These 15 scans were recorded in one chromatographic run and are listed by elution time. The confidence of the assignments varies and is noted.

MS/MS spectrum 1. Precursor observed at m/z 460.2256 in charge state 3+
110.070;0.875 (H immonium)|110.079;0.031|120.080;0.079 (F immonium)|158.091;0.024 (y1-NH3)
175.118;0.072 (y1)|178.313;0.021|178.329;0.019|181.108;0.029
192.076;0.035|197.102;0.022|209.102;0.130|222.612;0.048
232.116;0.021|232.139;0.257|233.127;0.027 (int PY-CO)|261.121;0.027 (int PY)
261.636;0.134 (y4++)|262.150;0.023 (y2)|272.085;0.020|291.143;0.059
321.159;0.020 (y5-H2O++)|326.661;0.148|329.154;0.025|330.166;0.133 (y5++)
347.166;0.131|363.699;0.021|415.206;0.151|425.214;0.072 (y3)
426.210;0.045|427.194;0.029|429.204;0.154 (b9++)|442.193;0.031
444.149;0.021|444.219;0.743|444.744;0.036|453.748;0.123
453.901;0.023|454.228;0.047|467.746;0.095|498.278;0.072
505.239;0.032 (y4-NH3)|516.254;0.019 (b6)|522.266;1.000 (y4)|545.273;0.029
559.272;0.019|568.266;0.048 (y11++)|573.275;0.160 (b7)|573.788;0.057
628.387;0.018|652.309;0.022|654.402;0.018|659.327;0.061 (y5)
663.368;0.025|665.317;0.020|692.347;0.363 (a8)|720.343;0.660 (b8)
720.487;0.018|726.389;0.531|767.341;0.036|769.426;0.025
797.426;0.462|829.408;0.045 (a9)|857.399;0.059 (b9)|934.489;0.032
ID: SRGSGAGFHPYSR - very high
Molecular formula: C59H87N21O18; Precursor mass error: +0.9 ppm; Intensity explained: 52%
Probably mixed in: GRVNAIDAHPDGR [z=3] - y2 232.139, y3 347.166, y4 444.219, b5 498.278, b7 726.389, y7 767.341, b8 797.426, b9 934.489

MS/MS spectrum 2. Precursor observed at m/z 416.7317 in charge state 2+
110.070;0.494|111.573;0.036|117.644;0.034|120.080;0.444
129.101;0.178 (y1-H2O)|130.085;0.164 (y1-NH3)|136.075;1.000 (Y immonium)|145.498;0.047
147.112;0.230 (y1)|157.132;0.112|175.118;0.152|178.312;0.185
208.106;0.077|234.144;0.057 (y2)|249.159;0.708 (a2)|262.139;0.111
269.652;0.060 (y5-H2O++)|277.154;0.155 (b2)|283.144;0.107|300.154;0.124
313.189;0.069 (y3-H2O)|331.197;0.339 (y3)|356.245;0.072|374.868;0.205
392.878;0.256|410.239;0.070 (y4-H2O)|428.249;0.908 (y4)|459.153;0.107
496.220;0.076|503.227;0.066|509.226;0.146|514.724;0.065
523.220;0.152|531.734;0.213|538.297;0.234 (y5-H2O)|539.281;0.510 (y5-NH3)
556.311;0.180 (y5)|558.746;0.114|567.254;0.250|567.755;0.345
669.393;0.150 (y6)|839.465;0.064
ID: YLQPPSK - very high
Molecular formula: C39H61N9O11; Precursor mass error: -0.2 ppm; Intensity explained: 55%

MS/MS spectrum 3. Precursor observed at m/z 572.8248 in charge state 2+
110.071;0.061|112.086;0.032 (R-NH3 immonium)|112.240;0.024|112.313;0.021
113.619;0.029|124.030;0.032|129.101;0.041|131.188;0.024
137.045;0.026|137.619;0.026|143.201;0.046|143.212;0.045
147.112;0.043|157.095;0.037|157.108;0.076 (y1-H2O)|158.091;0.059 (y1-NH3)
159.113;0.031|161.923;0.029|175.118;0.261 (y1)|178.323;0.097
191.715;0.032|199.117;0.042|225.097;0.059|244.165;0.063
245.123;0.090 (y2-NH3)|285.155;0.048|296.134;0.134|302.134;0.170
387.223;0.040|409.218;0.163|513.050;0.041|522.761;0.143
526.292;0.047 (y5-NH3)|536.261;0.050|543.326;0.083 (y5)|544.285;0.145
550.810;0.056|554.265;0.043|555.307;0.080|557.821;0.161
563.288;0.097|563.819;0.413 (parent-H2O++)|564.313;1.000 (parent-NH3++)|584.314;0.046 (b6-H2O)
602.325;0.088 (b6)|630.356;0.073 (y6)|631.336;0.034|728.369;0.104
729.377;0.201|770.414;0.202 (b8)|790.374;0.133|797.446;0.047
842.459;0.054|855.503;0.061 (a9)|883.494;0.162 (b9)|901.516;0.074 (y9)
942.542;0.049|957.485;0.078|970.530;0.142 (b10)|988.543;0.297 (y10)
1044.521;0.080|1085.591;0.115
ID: RSTGLSPALSR - very high
Molecular formula: C47H85N17O16; Precursor mass error: -0.8 ppm; Intensity explained: 51%

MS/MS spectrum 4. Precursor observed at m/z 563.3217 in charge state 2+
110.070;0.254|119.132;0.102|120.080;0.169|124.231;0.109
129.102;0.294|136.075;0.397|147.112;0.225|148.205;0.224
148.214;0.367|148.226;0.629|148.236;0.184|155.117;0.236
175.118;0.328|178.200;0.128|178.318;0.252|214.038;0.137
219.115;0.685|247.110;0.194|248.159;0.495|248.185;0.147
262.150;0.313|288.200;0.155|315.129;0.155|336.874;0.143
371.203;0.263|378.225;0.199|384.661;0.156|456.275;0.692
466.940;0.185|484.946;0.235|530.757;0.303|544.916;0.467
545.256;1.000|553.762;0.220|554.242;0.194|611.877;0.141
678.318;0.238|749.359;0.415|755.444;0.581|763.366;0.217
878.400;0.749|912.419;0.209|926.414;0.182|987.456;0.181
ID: not identified

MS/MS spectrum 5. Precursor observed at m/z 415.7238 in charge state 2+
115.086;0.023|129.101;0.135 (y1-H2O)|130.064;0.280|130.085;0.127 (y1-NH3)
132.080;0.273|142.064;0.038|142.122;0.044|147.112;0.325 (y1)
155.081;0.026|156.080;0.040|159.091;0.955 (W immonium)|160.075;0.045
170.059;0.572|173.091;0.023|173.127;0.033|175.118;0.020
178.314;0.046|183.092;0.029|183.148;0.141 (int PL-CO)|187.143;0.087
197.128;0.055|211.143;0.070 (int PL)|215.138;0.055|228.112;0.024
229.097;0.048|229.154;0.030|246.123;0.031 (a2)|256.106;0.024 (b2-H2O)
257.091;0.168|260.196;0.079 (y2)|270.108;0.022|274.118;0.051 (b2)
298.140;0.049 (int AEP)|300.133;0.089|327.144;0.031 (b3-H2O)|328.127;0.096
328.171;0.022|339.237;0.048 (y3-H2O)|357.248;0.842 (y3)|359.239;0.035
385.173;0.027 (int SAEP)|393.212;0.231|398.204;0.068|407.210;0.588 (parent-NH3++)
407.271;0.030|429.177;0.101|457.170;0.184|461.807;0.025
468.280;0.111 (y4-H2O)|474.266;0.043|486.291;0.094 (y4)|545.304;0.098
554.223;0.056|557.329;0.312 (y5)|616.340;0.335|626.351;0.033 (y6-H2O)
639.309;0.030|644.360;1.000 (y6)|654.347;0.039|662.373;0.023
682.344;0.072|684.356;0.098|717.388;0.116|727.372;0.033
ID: WSAEPLK - very high
Molecular formula: C39H59N9O11; Precursor mass error: -0.4 ppm; Intensity explained: 57%
Probably mixed in: LTAADLAR [z=2] - y1 175.118, b2 215.138, y3 359.239, y4 474.266, y5 545.304, y6 616.340, y7 717.388

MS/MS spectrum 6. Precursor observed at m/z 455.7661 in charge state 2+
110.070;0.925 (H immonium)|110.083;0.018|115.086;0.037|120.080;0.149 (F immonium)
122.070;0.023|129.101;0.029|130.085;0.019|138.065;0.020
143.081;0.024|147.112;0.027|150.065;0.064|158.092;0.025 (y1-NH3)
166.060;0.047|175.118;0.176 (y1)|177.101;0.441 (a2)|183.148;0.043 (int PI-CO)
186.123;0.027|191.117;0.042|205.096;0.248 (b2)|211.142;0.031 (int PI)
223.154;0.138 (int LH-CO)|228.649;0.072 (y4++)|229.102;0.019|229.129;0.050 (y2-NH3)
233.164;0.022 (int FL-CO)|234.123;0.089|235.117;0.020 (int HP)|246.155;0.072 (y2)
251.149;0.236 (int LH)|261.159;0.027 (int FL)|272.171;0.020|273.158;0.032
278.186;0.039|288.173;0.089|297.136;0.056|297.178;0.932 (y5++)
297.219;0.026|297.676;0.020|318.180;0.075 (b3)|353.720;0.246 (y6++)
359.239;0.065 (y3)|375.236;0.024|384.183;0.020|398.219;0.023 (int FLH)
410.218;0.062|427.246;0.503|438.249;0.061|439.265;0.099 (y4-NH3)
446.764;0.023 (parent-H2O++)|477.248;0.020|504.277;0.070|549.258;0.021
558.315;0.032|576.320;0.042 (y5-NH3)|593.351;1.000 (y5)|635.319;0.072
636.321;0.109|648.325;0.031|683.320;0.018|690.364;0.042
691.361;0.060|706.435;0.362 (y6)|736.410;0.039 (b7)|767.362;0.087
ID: GFLHPIAR - high
Molecular formula: C43H67N13O9; Precursor mass error: -0.9 ppm; Intensity explained: 74%

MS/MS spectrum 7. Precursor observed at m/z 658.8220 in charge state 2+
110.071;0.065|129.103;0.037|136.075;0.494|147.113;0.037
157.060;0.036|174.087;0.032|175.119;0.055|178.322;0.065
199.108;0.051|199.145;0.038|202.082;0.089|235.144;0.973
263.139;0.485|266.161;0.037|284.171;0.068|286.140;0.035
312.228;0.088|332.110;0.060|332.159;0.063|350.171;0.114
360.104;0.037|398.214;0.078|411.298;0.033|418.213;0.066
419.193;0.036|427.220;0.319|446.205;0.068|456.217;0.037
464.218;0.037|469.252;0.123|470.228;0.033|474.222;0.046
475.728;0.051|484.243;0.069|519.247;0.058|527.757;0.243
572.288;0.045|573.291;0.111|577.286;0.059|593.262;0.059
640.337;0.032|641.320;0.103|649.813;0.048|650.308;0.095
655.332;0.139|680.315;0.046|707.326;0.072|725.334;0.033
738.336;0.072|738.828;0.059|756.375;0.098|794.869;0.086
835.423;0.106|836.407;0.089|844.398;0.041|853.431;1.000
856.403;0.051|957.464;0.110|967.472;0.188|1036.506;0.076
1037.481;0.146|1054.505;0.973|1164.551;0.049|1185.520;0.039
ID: unknown

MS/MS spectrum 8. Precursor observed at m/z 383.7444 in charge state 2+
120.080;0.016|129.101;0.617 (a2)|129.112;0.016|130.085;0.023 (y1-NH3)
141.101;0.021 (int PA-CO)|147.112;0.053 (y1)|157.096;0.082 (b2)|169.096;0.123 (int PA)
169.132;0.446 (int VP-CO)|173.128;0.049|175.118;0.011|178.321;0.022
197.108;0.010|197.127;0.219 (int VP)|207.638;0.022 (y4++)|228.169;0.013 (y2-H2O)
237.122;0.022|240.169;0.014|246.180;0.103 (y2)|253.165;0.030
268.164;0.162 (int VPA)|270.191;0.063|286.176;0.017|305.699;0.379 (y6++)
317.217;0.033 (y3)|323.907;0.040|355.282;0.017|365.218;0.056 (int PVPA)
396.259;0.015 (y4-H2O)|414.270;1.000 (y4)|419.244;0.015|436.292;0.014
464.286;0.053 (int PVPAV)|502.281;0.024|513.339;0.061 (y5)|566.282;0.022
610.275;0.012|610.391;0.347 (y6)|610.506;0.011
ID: GVPVPAVK - high
Molecular formula: C36H63N9O9; Precursor mass error: -0.8 ppm; Intensity explained: 90%

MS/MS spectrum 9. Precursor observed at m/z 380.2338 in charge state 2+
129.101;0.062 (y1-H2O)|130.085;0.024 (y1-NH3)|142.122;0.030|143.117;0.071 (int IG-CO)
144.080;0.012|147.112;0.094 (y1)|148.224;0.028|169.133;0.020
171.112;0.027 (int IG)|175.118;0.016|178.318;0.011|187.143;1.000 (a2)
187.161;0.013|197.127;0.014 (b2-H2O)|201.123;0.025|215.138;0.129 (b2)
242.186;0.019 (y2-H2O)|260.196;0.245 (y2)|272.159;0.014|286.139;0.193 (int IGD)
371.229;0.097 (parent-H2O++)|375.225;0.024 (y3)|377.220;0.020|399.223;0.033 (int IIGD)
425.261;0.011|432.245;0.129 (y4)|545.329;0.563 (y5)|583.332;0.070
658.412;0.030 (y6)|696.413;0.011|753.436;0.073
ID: TIIGDIK - high
Molecular formula: C34H62N8O11; Precursor mass error: -1.0 ppm; Intensity explained: 89%

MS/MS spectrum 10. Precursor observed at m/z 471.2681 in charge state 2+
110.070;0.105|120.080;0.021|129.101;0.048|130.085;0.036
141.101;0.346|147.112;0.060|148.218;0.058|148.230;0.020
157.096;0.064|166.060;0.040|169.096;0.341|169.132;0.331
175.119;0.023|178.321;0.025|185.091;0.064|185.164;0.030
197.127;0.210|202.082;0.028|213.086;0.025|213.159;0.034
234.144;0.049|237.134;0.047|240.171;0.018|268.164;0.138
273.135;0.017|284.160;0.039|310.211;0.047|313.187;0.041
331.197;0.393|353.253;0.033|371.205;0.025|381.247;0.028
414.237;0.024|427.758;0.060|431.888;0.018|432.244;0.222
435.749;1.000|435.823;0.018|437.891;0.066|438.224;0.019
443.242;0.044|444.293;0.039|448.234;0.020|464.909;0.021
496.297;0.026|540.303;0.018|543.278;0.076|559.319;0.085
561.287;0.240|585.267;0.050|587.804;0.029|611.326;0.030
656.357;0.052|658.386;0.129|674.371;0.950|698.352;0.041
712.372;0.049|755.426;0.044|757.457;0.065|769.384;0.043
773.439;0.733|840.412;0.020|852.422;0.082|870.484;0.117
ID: no reliable match

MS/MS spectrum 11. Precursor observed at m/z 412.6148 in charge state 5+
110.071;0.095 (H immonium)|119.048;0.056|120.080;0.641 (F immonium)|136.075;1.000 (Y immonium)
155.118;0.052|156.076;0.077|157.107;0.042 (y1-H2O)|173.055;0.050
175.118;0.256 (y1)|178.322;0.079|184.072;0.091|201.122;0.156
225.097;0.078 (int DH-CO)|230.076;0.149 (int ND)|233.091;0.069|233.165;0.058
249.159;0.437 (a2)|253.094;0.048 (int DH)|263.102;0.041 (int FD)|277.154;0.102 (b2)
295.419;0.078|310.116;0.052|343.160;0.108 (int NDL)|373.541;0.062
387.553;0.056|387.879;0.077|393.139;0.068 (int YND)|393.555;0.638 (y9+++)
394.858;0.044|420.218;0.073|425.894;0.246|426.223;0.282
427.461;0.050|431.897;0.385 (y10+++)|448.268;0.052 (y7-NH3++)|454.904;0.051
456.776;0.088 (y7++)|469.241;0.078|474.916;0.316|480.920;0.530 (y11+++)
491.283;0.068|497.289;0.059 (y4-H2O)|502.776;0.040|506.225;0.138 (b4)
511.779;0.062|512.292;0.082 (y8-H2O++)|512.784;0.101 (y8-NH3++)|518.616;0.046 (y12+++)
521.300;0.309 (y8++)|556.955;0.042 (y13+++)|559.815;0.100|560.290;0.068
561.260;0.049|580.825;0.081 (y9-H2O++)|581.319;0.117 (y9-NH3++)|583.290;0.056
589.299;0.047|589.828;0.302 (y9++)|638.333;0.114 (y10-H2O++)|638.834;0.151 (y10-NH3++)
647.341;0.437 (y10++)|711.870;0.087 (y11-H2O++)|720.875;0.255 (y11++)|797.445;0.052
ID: LYNDLFDHEQLRPSRR - very high
Molecular formula: C90H139N29O27; Precursor mass error: -0.9 ppm; Intensity explained: 72%

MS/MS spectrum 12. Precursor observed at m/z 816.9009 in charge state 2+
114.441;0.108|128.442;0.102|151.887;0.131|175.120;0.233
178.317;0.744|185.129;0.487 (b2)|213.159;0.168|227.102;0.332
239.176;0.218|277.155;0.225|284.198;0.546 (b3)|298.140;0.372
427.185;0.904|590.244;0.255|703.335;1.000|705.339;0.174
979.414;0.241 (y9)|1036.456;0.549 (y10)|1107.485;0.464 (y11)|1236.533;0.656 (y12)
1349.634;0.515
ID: IAVIEAGSTGDEVEDK - high
Molecular formula: C68H113N17O29; Precursor mass error: -1.1 ppm; Intensity explained: 35%

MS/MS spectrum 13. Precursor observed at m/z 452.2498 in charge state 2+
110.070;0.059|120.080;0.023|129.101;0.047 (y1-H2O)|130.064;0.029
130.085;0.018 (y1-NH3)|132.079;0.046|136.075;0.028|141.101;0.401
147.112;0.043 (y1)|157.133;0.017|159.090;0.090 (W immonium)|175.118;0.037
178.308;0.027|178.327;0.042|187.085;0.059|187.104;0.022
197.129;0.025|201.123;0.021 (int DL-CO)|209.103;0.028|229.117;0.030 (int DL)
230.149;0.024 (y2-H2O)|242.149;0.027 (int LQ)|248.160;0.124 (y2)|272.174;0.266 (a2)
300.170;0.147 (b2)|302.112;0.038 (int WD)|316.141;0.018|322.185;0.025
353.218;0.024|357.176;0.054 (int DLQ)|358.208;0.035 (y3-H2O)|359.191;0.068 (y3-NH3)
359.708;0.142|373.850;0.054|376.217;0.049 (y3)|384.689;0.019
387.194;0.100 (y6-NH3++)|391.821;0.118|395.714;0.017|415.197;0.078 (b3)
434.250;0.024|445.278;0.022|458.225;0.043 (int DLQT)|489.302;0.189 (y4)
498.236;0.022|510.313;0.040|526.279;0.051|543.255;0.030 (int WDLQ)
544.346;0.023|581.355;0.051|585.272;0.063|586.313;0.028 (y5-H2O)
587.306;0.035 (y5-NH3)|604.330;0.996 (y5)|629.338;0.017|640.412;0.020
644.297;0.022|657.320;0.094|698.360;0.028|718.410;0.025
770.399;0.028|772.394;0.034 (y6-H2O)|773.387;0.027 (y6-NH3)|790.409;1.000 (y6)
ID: IWDLQTK - high
Molecular formula: C42H66N10O12; Precursor mass error: -1.2 ppm; Intensity explained: 67%

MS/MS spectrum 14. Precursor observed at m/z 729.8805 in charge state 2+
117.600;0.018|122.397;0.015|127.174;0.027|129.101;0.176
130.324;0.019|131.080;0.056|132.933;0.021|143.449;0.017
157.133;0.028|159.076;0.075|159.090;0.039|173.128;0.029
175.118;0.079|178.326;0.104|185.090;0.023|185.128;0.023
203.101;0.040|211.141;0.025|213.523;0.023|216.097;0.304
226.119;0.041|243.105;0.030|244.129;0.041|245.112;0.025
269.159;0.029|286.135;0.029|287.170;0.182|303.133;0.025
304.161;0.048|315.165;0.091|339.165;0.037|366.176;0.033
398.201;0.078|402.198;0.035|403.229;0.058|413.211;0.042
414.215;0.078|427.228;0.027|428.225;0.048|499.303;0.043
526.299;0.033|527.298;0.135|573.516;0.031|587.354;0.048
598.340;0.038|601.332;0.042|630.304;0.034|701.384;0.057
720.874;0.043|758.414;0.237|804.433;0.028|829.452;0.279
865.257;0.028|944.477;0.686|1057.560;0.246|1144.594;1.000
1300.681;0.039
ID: not identified

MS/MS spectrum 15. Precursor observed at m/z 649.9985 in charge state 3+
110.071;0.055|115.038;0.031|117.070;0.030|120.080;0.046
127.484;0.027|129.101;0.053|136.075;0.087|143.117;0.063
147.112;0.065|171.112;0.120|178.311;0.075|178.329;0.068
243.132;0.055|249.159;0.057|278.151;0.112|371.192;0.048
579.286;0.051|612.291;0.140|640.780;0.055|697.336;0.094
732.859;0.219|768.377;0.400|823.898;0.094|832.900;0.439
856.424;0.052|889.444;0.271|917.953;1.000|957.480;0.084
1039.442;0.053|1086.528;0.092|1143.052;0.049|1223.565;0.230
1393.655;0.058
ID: unidentified

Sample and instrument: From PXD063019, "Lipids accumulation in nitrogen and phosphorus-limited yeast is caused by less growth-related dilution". Species listed for the study: Yarrowia lipolytica and Rhodotorula toruloides. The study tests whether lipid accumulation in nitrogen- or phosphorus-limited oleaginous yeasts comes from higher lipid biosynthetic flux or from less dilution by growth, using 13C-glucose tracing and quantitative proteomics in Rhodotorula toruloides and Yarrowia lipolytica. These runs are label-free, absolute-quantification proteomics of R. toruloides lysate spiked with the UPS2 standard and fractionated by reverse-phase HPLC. Sample conditions: strain: IFO0880; material: cells; method: label-free data-dependent acquisition, Orbitrap Fusion Lumos. Proteins were subjected to digestion with trypsin. Method used for fragmentation: HCD.